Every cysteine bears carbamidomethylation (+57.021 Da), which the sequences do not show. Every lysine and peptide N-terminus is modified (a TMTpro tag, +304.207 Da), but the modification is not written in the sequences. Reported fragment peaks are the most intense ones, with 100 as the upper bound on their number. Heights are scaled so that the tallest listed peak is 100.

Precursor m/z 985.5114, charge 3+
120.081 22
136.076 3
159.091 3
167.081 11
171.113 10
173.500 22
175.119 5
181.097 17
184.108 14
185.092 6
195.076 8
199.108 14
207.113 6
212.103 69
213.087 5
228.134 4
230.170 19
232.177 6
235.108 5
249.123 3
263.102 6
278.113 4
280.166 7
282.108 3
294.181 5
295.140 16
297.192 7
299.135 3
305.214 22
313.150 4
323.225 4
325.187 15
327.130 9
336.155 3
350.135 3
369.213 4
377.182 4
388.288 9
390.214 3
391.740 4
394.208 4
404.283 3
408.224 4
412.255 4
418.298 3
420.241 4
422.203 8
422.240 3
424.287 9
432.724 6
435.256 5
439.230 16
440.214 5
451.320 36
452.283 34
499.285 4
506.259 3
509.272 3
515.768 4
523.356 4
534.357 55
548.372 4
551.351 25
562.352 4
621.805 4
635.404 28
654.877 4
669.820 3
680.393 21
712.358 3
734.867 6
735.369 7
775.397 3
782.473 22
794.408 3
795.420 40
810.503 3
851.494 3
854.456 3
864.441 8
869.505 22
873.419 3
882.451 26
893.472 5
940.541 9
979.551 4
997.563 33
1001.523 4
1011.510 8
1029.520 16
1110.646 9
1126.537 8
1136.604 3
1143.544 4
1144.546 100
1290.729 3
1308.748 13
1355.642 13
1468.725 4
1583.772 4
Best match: FVEDSFDPNINPTIGASFM(ox)TK 0.98
Modified residues: oxidation on M19
Calculated monoisotopic mass: 2953.5029 Da
Bonds covered: 10 of 20
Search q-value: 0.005
Source protein: RAB22A, member RAS oncogene family (Predicted), isoform CRA_b (Rab22a, A0A9K3Y893)
Residues: 25-45
Species: Rattus norvegicus
Measured neutral mass: 2953.512 Da
Order taken from the database: P8-N9, N11-T20
Peaks accounted for:
mz,ion
1144.546,b7
534.357,y2-H2O
795.420,b4
451.320,y1
452.283,b1
997.563,y7-CH4SO
635.404,y3-CH4SO
882.451,b5
551.351,b2
305.214,intact tag
120.081,F immonium
869.505,y5-CH4SO
782.473,y4-CH4SO
680.393,b3
1029.520,b6
439.230,int(PNIN)
295.140,int(NPT-H2O)
325.187,int(PNI)
1308.748,y10-CH4SO
1355.642,b9
940.541,y6-CH4SO
1110.646,y8-CH4SO
424.287,a1
327.130,int(DPN)
1011.510,b6-H2O
1126.537,b7-H2O
864.441,b5-H2O
440.214,int(DPNI)
1001.523,a6
369.213,int(PTIG)
313.150,int(NPT)
1468.725,b10
523.356,a2
350.135,int(DSF)
854.456,a5

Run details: The sample originates from Rattus norvegicus. The digest was prepared with trypsin. Tandem mass spectra were obtained on Orbitrap Fusion by means of HCD fragmentation.